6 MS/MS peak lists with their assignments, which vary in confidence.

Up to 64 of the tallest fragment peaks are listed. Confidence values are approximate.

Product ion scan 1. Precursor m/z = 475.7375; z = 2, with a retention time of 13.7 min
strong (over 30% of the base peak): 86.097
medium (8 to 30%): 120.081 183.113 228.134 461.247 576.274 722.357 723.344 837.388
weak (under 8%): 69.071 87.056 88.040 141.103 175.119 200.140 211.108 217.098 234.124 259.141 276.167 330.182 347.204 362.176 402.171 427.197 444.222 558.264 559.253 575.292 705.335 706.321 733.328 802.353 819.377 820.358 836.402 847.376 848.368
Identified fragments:
ion	m/z
y1 +R	175.119
y2 +T	276.167
y3 +A	347.204
y4 +N	461.247
y5 +N[Deamidated]	576.274
y6 +F	723.344
y6++	362.176
y7 +N	837.388
b2 +IN	228.134
y2-NH3	259.141
y3-NH3	330.182
y4-NH3	444.222
y5-H2O	558.264
y5-NH3	559.253
y6-H2O	705.335
y6-NH3	706.321
y7-H2O	819.377
y7-NH3	820.358
b2-NH3	211.108
a2	200.140
immonium L/I	86.097
immonium N	87.056
immonium F	120.081
Leading candidate: INFN[Deamidated]NATR
Assignment confidence: 0.98
Alternative assignments: none
Mods: deamidation on N4; Monoisotopic mass: 949.4617 Da; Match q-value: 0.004; From protein: Gamma-butyrobetaine dioxygenase (BBOX1, O75936); Residues the ladder does not order: none

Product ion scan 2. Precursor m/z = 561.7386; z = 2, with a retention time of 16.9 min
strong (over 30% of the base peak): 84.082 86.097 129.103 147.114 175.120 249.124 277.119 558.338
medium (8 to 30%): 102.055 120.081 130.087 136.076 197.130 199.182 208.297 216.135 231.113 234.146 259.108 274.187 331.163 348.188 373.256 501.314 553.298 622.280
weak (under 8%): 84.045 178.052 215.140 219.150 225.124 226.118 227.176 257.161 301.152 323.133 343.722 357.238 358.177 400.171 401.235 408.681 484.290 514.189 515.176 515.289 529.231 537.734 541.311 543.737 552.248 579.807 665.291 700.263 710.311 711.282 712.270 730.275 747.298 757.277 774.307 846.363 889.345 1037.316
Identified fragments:
ion	m/z
y1 +K	147.114
y2 +S	234.146
y3 +N	348.188
y6 +D[Cation:Al]LM[Oxidation]	747.298
y7 +V	846.363
b2 +EF	277.119
b4 +VD[Cation:Al]	515.176
b7 +LM[Oxidation]N	889.345
y1-H2O	129.103
y1-NH3	130.087
y2-H2O	216.135
y3-NH3	331.163
y6-NH3	730.275
b2-H2O	259.108
b3-H2O	358.177
b6-H2O	757.277
a1	102.055
a2	249.124
immonium E-H2O	84.045
immonium K-NH3	84.082
immonium L/I	86.097
immonium F	120.081
Leading candidate: EFVDLM[Oxidation]NSK and an aluminium ion in place of three protons (+23.958 Da), position not fixed by the fragments
Assignment confidence: 0.90
Alternative assignments: none
From protein: Gamma-butyrobetaine dioxygenase (BBOX1, O75936)

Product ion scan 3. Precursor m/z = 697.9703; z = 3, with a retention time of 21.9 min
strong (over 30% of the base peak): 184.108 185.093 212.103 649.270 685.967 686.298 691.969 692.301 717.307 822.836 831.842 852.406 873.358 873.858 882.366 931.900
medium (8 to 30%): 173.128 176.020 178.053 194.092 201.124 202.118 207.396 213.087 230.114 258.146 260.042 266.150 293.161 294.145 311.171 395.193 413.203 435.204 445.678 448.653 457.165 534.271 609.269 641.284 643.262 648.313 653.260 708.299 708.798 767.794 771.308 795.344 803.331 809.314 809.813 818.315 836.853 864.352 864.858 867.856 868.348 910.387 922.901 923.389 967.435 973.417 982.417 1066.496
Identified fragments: no ion series assigned
Leading candidate: none found

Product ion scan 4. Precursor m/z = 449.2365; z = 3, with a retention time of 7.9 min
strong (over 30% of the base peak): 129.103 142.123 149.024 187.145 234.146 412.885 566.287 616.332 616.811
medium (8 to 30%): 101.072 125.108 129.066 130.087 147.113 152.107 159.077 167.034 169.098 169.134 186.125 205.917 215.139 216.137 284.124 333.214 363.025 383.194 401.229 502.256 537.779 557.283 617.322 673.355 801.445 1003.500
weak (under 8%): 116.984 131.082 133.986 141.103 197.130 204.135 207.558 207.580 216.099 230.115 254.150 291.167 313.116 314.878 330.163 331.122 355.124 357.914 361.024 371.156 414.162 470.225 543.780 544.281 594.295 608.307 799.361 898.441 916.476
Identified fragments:
ion	m/z
y1 +K	147.113
y2 +S	234.146
y3 +V	333.214
y6 +PGE	616.332
y7 +K[Carbamidomethyl]	801.445
y7++	401.229
y8 +D	916.476
y9 +S	1003.500
y9++	502.256
y10++ +A	537.779
y11++ +G	566.287
y12++ +T	616.811
b2 +LT	215.139
y1-H2O	129.103
y1-NH3	130.087
y2-H2O	216.137
y11-H2O++	557.283
b2-H2O	197.130
b3-H2O	254.150
a2	187.145
p++	673.355
internal GA-CO	101.072
internal GA	129.066
internal TG-CO	131.082
internal TG	159.077
internal GAS	216.099
internal TGA	230.115
internal PGE	284.124
internal PGEV	383.194
internal PGEVS	470.225
Leading candidate: LTGASDK[Carbamidomethyl]PGEVSK
Assignment confidence: 0.70
Alternative assignments: none

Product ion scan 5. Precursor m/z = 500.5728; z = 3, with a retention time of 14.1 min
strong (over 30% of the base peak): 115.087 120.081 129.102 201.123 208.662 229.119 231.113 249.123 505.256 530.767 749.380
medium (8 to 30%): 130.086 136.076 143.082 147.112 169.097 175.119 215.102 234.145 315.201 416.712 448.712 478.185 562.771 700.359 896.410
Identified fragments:
ion	m/z
y1 +K	147.112
y2 +S	234.145
y6	749.380
y7 +M[Oxidation]	896.410
y7++	448.712
y8++ +L	505.256
y9++ +D	562.771
y1-H2O	129.102
y1-NH3	130.086
y7-CH4SO++	416.712
y9-CH4SO++	530.767
a2	249.123
internal DL-CO	201.123
internal VD	215.102
internal DL	229.119
immonium F	120.081
Leading candidate: EFVDLM[Oxidation]NSK[Carbamidomethyl]ESK
Assignment confidence: 0.55
Alternative assignments: EFVDLM[Oxidation]NSKE[Carbamidomethyl]SK (confidence 0.20)
The doubt is over which residue is modified.

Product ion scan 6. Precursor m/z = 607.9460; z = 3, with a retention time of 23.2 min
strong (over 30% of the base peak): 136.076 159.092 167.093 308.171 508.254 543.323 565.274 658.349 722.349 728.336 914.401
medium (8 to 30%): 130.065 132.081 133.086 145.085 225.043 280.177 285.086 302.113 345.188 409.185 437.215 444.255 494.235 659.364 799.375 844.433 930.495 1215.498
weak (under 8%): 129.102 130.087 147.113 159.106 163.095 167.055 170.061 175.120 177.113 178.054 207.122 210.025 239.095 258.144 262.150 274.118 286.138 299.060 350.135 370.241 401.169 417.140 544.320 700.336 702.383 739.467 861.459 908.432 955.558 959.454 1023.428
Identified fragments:
ion	m/z
y1 +R	175.120
y2 +S	262.150
y3 +M[Oxidation]	409.185
y4 +V	508.254
y6 +DV	722.349
y7 +W	908.432
b2 +[Carbamidomethyl]-HL	308.171
b3 +E	437.215
b4 +G	494.235
b5 +A	565.274
b6 +Y	728.336
b7 +A	799.375
b8 +D	914.401
b10 +WD	1215.498
y3-CH4SO	345.188
y4-CH4SO	444.255
y5-CH4SO	543.323
y6-CH4SO	658.349
y7-CH4SO	844.433
y8-CH4SO	959.454
a1	167.093
a2	280.177
a6	700.336
internal DW-CO	274.118
internal DW	302.113
internal YAD	350.135
internal DWD	417.140
immonium Y	136.076
immonium W	159.092
Leading candidate: [Carbamidomethyl]-HLEGAYADWDVVM[Oxidation]SR
Assignment confidence: 0.60
Alternative assignments: H[Carbamidomethyl]LEGAYADWDVVM[Oxidation]SR (confidence 0.15)
The doubt is over which residue is modified.

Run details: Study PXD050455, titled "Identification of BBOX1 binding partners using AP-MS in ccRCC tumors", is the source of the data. The sample was taken from Homo sapiens. Recorded for this sample: material: cell-derived xenograft tumor; extract: HA-agarose immunoprecipitate, tryptic digest. Digestion: trypsin. The peptide ions were fragmented by HCD; the mass spectrometer was Q Exactive HF.